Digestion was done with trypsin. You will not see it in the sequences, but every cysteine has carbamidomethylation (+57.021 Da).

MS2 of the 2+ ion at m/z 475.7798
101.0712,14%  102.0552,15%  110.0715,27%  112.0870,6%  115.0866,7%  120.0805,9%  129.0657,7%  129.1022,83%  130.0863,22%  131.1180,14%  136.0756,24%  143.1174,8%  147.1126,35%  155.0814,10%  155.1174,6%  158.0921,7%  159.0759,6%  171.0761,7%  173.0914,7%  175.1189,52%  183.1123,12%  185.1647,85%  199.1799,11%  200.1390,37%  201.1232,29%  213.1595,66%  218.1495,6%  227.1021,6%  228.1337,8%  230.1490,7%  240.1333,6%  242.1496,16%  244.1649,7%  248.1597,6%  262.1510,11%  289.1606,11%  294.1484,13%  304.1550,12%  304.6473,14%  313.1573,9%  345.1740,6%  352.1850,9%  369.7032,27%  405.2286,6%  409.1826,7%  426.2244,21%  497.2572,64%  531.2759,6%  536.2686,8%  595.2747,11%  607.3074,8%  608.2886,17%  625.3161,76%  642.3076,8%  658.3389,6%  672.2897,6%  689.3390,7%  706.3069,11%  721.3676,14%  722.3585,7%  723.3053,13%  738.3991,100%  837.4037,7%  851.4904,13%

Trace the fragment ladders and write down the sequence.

From precursor m/z 475.7798 and charge 2+, the neutral mass comes to 949.545 Da.

y ions read from the C-terminal end; the starting point is water plus a proton (19.018):
y1 175.1189: +156.1011 = R
y2 289.1606: +114.0417 = N
y3 426.2244: +137.0638 = H
y4 497.2572: +71.0328 = A
y5 625.3161: +128.0589 = Q
y6 738.3991: +113.0830 = L/I
y7 851.4904: +113.0913 = L/I
From the final y ion to the full peptide (MH+): 99.06 = V

Answer: the peptide is VLLQAHNR, with calculated mass 949.546 Da. The masses do not tell L from I, so that choice is not read from the ladders.

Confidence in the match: 99%
Annotated peaks: y1 = 175.1189 | y2 = 289.1606 | y3 = 426.2244 | y4 = 497.2572 | y5 = 625.3161 | y6 = 738.3991 | y6²⁺ = 369.7032 | y7 = 851.4904 | b2 = 213.1595 | y1-NH3 = 158.0921 | y5-NH3 = 608.2886 | y5-NH3²⁺ = 304.6473 | y6-NH3 = 721.3676 | a2 = 185.1647 | int LQ = 242.1496 | imm. Q = 101.0712 | imm. H = 110.0715 | imm. R-NH3 = 112.0870